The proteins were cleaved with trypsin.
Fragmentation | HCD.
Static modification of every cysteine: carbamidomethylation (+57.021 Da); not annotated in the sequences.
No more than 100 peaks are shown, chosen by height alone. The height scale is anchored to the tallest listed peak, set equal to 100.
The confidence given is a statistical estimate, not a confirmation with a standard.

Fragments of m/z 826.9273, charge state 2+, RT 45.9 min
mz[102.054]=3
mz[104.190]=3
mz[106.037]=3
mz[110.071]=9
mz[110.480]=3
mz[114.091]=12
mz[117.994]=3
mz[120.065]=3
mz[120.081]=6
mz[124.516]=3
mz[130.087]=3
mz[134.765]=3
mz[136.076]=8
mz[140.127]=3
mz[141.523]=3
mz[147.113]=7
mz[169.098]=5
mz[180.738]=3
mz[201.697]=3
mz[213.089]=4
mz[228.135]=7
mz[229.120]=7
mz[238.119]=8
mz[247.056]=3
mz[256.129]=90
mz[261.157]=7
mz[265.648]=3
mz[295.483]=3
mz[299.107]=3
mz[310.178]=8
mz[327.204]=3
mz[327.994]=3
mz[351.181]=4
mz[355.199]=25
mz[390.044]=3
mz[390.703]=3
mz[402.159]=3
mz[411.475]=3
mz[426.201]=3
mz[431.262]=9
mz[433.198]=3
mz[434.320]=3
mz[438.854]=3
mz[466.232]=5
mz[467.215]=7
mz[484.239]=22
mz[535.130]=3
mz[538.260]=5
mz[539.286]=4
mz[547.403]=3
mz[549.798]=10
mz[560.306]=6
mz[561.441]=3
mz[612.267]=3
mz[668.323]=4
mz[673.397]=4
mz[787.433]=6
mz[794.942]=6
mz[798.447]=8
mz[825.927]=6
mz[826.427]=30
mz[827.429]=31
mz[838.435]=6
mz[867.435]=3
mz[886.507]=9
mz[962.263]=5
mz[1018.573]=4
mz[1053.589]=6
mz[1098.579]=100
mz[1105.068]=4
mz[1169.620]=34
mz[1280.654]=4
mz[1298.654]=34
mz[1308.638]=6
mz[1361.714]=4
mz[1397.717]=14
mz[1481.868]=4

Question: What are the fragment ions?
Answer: 102.054 = imm. E | 114.091 = a1 | 130.087 = y1-NH3 | 147.113 = y1 | 169.098 = AP internal | 213.089 = PD internal | 228.135 = a2 | 229.120 = VE internal | 238.119 = b2-H2O | 256.129 = b2 | 261.157 = y3 | 327.204 = a3 | 355.199 = b3 | 426.201 = PDVN internal | 431.262 = y5 | 466.232 = b4-H2O | 467.215 = b4-NH3 | 484.239 = b4 | 538.260 = b5-NH3 | 539.286 = PDVNL internal | 549.798 = y11++ | 560.306 = y6 | 668.323 = PDVNLE internal | 673.397 = y7 | 787.433 = y8 | 886.507 = y9 | 1098.579 = y11 | 1169.620 = y12 | 1280.654 = y13-H2O | 1298.654 = y13 | 1397.717 = y14

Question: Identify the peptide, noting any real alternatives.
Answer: {"[+42.0106]-VNVEAPDVNLEGLGGK": "near certain"}

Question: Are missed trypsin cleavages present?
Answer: Zero missed sites.